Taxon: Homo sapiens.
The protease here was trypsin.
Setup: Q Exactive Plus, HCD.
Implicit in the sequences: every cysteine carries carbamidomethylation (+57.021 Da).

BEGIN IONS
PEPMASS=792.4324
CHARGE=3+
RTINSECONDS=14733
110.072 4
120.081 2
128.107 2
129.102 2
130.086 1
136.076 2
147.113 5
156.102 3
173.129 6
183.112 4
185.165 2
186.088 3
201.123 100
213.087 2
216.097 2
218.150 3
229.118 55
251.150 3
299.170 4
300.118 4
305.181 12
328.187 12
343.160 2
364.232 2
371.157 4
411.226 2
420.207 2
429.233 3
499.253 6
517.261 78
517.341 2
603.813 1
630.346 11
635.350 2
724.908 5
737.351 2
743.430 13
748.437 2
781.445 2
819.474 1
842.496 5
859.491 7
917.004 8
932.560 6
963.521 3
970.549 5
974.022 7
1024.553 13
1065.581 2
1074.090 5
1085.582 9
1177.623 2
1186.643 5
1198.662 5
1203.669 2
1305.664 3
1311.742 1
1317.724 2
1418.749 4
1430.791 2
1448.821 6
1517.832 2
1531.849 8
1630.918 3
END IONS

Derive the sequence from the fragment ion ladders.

The precursor, m/z 792.4324 with charge state 3+, has neutral mass 2374.275 Da.

y ladder, starting at 19.018 for water plus a proton, read from the C-terminus:
y1 147.113: +128.095 = K
y2 218.150: +71.037 = A
y3 305.181: +87.031 = S
y4 420.207: +115.026 = D
y5 517.261: +97.054 = P
y6 630.346: +113.085 = L/I
y7 743.430: +113.084 = L/I
y8 842.496: +99.066 = V
y9 970.549: +128.053 = Q
y10 1085.582: +115.033 = D
y11 1198.662: +113.080 = L/I
y12 1311.742: +113.080 = L/I
y13 1448.821: +137.079 = H
What is left from the last y ion to MH+: 926.46 = a gap that this step does not resolve

b series, read from the N-terminus, beginning at a proton (1.007):
b2 229.118: +228.111 = possibly D + L/I, or E + V, or M + P
b3 328.187: +99.069 = V
b4 429.233: +101.046 = T
b ion 1177.623: +748.390 = a gap that this step does not resolve

Across the two ladders, b 429.233 to the complement of y 1448.821: 498.24 = a gap that this step does not resolve

What the steps support is [gap 228.111]VT[gap 498.24]HLLDQVLLPDSAK; they leave the rest open. I and L are not distinguished.

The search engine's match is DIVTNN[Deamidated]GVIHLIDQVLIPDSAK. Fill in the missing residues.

228.111 Da is DI, whose residues add up to 228.111.
498.24 Da is NN[Deamidated]GVI, whose residues add up to 498.244.
Calculated mass 2374.274 Da; observed 2374.275 Da.

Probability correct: 98%
Fragment ions: 201.123 is a2, 517.261 is y5, 229.118 is b2, 743.430 is y7, 1024.553 is y19++, 305.181 is y3, 328.187 is b3, 630.346 is y6, 1085.582 is y10, 917.004 is y17++, 974.022 is y18++, 859.491 is y16++, 1448.821 is y13, 499.253 is y5-H2O, 1198.662 is y11, 724.908 is y13++, 970.549 is y9, 1074.090 is y20++, 842.496 is y8, 147.113 is y1, 110.072 is immonium H, 371.157 is int. PDSA, 300.118 is int. PDS, 429.233 is b4, 218.150 is y2, 251.150 is int. IH, 411.226 is b4-H2O, 1065.581 is y20-NH3++, 213.087 is int. PD, 1430.791 is y13-H2O, 781.445 is y14++, 343.160 is int. DQV, 420.207 is y4, 364.232 is int. IHL, 1177.623 is b11, 216.097 is int. TN, 129.102 is y1-H2O, 130.086 is y1-NH3, 1311.742 is y12